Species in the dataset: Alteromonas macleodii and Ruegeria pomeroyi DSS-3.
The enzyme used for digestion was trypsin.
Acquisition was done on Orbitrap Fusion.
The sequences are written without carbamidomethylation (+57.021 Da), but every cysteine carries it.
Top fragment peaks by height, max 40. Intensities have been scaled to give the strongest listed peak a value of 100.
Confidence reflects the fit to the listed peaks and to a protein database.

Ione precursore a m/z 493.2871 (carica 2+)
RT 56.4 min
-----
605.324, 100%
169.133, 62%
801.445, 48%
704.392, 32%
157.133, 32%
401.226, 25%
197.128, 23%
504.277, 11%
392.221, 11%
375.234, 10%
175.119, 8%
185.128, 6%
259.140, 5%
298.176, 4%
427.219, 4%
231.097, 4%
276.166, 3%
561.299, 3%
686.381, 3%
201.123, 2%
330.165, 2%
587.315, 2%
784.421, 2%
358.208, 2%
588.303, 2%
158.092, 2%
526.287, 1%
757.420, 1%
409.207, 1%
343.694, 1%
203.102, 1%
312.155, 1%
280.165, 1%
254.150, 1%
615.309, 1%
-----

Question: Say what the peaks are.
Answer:
y1 +R	175.119
y2 +T	276.166
y3 +V	375.234
y4 +E	504.277
y5 +T	605.324
y6 +V	704.392
y7 +P	801.445
y7 2+	401.226
b2 +AI	185.128
y1-NH3	158.092
y2-NH3	259.140
y3-NH3	358.208
y5-H2O	587.315
y5-NH3	588.303
y6-H2O	686.381
y6-H2O 2+	343.694
y7-NH3	784.421
y7-H2O 2+	392.221
a2	157.133
int PV-CO	169.133
int PV	197.128
int VT	201.123
int TE-CO	203.102
int TE	231.097
int PVT-H2O	280.165
int PVT	298.176
int VTE-H2O	312.155
int VTE	330.165
int PVTE	427.219
int PVTEV	526.287

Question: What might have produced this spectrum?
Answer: {"AIPVTEVTR": 0.99}

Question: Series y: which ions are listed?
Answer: y1, y2, y3, y4, y5, y6 and y7.

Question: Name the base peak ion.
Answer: m/z 605.324: y5, the last 5 residues (TEVTR), charge 1+.

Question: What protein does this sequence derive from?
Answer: ATP synthase epsilon chain (atpC, Q5LNP2, Ruegeria pomeroyi), residues 83 to 91.

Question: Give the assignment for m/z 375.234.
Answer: The ion at m/z 375.234 is y3, corresponding to the last 3 residues (VTR), charge 1+.